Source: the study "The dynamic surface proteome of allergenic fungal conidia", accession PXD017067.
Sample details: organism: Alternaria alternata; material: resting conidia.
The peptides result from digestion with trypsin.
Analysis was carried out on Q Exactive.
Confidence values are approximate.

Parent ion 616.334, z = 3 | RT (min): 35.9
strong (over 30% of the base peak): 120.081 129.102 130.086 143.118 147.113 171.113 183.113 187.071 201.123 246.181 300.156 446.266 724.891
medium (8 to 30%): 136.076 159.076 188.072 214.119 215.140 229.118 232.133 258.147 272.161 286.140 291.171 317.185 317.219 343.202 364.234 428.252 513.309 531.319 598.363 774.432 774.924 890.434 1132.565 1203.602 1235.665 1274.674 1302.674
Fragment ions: 147.113 -> y(1) | 246.181 -> y(2) | 317.219 -> y(3) | 446.266 -> y(4) | 1235.665 -> y(10) | 724.891 -> y(13)++ | 774.432 -> y(14)++ | 171.113 -> b(2) | 300.156 -> b(3) | 129.102 -> y(1)-H2O | 130.086 -> y(1)-NH3 | 428.252 -> y(4)-H2O | 143.118 -> a(2) | 272.161 -> a(3) | 159.076 -> internal GE-CO | 187.071 -> internal GE | 201.123 -> internal EV-CO | 214.119 -> internal VGG | 229.118 -> internal EV | 286.140 -> internal GEV | 136.076 -> Imm-Y
Best candidate: LGEVGGVEEYRVIEAVK (prob. 99%)
Mods: none | Chemical formula: C82H135N21O27 | Calculated monoisotopic mass: 1845.9836 Da | Bond coverage: 8 of 16 | Observed mass: 1845.980 Da | Peptide ends: one end was not made by the enzyme | Order taken from the database: L1-G2, G5-V7, E8-I13